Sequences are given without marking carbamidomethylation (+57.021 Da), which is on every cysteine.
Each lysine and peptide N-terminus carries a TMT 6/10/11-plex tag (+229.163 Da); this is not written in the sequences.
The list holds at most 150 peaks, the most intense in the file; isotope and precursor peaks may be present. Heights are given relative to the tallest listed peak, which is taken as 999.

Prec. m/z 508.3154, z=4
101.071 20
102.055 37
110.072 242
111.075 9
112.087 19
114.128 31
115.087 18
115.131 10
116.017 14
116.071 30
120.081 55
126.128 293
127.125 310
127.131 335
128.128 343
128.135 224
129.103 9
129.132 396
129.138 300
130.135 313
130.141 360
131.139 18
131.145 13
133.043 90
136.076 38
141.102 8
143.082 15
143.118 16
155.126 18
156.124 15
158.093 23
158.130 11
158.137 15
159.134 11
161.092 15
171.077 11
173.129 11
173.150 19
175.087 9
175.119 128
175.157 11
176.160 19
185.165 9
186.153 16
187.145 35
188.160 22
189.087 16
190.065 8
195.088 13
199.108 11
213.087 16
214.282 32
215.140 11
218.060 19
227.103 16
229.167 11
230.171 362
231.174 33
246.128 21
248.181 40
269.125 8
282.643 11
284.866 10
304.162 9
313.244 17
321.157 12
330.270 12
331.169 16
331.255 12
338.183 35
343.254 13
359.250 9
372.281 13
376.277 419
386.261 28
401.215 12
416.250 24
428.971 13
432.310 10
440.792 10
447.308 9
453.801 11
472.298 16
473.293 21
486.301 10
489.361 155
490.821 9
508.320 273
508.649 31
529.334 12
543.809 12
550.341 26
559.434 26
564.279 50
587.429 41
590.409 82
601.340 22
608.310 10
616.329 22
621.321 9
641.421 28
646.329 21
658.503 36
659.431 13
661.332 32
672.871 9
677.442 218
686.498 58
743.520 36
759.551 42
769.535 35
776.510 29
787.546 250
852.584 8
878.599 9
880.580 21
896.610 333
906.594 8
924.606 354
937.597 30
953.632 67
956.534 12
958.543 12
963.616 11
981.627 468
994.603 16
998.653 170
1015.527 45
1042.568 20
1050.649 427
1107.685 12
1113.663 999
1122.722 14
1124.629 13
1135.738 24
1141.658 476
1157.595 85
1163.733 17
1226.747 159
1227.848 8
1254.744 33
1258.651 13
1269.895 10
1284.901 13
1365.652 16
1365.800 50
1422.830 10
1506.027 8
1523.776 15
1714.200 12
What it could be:
1. KVTHGCIVSTIK - very high
Theoretical neutral mass: 2029.2327 Da
Error: -0.1 ppm
Bond coverage: 11 of 11
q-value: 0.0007
Species: Homo sapiens
Residues the ladder does not order: none
Assigned peaks:
| m/z | ion |
|---|---|
| 1113.663 | a(6) |
| 1141.658 | b(6) |
| 981.627 | b(5) |
| 376.277 | y(1) |
| 129.132 | reporter ion |
| 230.171 | whole tag |
| 130.141 | reporter ion |
| 924.606 | b(4) |
| 128.128 | reporter ion |
| 127.131 | reporter ion |
| 896.610 | a(4) |
| 130.135 | reporter ion |
| 127.125 | reporter ion |
| 129.138 | reporter ion |
| 126.128 | reporter ion |
| 508.320 | parent++++ |
| 787.546 | b(3) |
| 110.072 | imm(H) |
| 128.135 | reporter ion |
| 677.442 | y(4) |
| 1226.747 | a(7) |
| 489.361 | y(2) |
| 133.043 | imm(C(cam)) |
| 590.409 | y(3) |
| 953.632 | a(5) |
| 686.498 | b(2) |
| 759.551 | a(3) |
| 587.429 | b(1) |
| 658.503 | a(2) |
| 769.535 | b(3)-H2O |
| 187.145 | internal TI-CO |
| 338.183 | internal VTH |
| 1254.744 | b(7) |
| 231.174 | whole tag M+1 |
| 776.510 | y(5) |
| 559.434 | a(1) |
| 218.060 | internal GC |
| 131.139 | reporter ion |
| 189.087 | internal ST |
| 161.092 | internal ST-CO |
| 131.145 | reporter ion |
| 1124.629 | b(6)-NH3 |
| 195.088 | internal HG |
| 659.431 | y(4)-H2O |
| 171.077 | internal ST-H2O |
| 453.801 | b(4)-H2O++ |
| 963.616 | b(5)-H2O |
| 215.140 | internal TI |
| 1422.830 | b(9)-H2O |
| 359.250 | y(1)-NH3 |
| 111.075 | imm(H) M+1 |
| 190.065 | internal GC-CO |
| 906.594 | b(4)-H2O |

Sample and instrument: Taxonomy: Homo sapiens. Recorded for this sample: strain: iPSC line with NKX2-1 GFP and SFTPC tdTomato reporters; material: iPSC-derived alveolar epithelial type 2 cells; genotype: doxycycline-inducible KRAS G12D in AAVS1; extract: whole proteome; tmt mix: doxycycline vs vehicle. Peptides were generated by digestion with trypsin. Acquisition was done on Q Exactive HF-X. Where isotope peaks gave a fragment's charge, it was converted to its singly charged m/z.